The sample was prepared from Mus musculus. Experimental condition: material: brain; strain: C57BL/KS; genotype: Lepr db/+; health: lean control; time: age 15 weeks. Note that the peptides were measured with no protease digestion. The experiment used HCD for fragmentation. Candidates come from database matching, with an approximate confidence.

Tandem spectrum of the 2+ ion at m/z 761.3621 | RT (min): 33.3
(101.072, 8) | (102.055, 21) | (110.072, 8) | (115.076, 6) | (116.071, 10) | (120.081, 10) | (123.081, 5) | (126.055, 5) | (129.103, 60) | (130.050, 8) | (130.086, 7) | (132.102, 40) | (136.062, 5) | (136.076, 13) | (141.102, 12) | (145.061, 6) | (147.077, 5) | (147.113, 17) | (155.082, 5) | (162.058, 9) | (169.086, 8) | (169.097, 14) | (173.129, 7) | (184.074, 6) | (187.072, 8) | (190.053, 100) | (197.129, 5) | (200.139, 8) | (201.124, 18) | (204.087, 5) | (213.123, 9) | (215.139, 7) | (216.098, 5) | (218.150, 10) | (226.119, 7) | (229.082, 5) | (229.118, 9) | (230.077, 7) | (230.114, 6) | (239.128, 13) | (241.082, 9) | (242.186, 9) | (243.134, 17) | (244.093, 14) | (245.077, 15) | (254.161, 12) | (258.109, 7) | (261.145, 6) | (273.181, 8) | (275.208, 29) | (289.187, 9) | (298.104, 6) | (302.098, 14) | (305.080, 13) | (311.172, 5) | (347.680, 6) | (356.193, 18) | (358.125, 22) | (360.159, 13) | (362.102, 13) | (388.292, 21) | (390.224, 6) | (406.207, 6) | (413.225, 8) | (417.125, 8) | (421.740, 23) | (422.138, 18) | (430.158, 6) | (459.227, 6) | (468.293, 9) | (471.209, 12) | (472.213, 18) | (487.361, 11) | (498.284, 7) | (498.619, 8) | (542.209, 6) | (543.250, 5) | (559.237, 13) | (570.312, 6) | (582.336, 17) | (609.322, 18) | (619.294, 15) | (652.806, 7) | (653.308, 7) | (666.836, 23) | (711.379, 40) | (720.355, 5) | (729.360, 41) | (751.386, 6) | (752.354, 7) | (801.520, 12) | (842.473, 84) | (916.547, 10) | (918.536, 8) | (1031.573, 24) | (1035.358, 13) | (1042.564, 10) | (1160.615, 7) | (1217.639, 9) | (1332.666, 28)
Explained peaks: {"147.113": "y1 +K", "275.208": "y2 +K", "388.292": "y3 +I", "487.361": "y4 +V", "801.520": "y7 +SNL", "916.547": "y8 +D", "1031.573": "y9 +D", "1160.615": "y10 +E", "1217.639": "y11 +G", "609.322": "y11^2", "1332.666": "y12 +D", "666.836": "y12^2", "190.053": "b1 +(ac)-M(ox)", "305.080": "b2 +D", "362.102": "b3 +G", "1035.358": "b9", "129.103": "y1-18", "130.086": "y1-17", "241.082": "b2-64", "298.104": "b3-64", "162.058": "a1", "729.360": "precursor-64^2", "752.354": "precursor-18^2", "302.098": "int DGE", "417.125": "int DGED", "102.055": "imm. E"}
What it could be:
#1 (ac)-M(ox)DGEDDSNLVIKK (99%)
Elemental formula: C62H104N16O26S
Error: +4.5 ppm
Order taken from the database: S7-L9